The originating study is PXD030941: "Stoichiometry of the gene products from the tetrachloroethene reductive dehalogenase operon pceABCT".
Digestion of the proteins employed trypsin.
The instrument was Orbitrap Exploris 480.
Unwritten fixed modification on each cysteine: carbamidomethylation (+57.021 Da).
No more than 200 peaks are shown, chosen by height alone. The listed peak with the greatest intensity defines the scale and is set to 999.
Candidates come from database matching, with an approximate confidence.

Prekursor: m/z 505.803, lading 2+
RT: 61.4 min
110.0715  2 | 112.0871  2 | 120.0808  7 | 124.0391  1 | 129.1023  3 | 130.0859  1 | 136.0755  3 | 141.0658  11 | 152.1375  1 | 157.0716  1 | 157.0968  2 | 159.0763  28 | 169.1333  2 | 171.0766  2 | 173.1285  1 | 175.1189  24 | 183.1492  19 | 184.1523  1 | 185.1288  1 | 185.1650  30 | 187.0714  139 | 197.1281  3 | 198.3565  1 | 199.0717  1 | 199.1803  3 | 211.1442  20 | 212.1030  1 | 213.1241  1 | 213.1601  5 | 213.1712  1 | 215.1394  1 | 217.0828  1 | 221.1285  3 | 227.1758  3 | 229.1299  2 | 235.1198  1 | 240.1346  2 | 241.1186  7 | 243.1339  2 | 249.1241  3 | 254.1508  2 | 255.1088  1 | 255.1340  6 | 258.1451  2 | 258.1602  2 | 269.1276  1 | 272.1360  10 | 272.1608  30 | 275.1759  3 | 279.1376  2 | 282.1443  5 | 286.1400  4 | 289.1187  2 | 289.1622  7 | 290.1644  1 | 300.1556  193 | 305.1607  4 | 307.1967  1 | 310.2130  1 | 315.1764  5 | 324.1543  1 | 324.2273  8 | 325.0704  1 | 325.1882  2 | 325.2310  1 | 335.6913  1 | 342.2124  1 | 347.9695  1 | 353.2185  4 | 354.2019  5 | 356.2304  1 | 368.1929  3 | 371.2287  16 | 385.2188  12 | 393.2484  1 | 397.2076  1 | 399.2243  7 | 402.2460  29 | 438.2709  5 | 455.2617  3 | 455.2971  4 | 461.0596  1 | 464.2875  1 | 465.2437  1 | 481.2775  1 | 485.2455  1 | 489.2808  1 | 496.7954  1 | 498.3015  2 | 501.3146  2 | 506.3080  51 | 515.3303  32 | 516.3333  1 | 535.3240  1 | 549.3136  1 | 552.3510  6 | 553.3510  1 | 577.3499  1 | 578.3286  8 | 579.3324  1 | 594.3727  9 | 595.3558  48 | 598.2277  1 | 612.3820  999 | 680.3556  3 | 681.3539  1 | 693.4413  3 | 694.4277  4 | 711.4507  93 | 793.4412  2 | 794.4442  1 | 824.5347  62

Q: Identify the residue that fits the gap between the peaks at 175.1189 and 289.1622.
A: The residue mass of asparagine (N) is 114.0429, which matches the gap of 114.0433.

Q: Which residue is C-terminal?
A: Arginine, R.

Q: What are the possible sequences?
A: GELVPLLNR (firm, 99%)

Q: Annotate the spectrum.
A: y1 = 175.12 | y2 = 289.16 | y3 = 402.25 | y4 = 515.33 | y5 = 612.38 | y6 = 711.45 | y6 2+ = 356.23 | y7 = 824.53 | b2 = 187.07 | b3 = 300.16 | b4 = 399.22 | y2-NH3 = 272.14 | y3-NH3 = 385.22 | y4-NH3 = 498.30 | y5-NH3 = 595.36 | y6-NH3 = 694.43 | b3-H2O = 282.14 | a2 = 159.08 | a3 = 272.16 | a4 = 371.23 | prec-H2O 2+ = 496.80 | int. VP-CO = 169.13 | int. PL-CO = 183.15 | int. LV-CO = 185.17 | int. VP = 197.13 | int. LL-CO = 199.18 | int. PL = 211.14 | int. LV = 213.16 | int. EL-CO = 215.14 | int. LL = 227.18 | int. EL = 243.13 | int. LVP = 310.21 | int. PLL = 324.23 | int. PLLN = 438.27 | imm. R-NH3 = 112.09 | int. PL-CO isotope = 184.15 | y2 isotope = 290.16 | int. PLL isotope = 325.23 | y4 isotope = 516.33

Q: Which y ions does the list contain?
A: y1, y2, y3, y4, y5, y6 and y7.

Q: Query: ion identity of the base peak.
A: m/z 612.3820 is identified as y5, representing the last 5 residues (PLLNR), charge 1+.